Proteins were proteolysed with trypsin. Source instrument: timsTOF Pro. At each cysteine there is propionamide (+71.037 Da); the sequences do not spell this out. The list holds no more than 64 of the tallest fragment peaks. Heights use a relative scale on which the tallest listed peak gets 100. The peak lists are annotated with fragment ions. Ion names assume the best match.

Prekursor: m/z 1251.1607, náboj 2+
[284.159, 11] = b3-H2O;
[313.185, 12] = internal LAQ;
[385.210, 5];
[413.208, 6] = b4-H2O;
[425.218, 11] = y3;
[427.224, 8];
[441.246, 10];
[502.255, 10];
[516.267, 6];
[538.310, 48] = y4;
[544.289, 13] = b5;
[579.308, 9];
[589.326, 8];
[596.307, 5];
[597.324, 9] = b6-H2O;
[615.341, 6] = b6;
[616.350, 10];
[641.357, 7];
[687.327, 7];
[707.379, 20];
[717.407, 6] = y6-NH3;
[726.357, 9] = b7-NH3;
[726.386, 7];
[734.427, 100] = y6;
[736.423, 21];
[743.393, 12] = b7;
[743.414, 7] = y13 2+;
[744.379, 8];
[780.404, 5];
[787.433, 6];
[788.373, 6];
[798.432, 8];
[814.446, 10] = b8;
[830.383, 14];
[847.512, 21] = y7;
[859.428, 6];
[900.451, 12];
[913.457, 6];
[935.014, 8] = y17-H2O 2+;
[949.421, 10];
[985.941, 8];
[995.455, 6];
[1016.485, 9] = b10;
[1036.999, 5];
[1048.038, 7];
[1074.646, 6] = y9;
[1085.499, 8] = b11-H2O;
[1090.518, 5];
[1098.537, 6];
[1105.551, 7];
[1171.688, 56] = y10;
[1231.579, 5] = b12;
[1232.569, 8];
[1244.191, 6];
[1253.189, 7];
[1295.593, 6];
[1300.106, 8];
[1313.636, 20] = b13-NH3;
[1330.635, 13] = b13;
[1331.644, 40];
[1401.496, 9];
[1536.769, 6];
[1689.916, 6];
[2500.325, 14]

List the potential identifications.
{"VTTELAQADSSQVPNLIPVLMFK": "99%"}

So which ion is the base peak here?
m/z 734.427 is due to y6, that is, the last 6 residues (PVLMFK), charge 1+.

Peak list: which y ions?
y3, y4, y6, y7, y9, y10 and y13.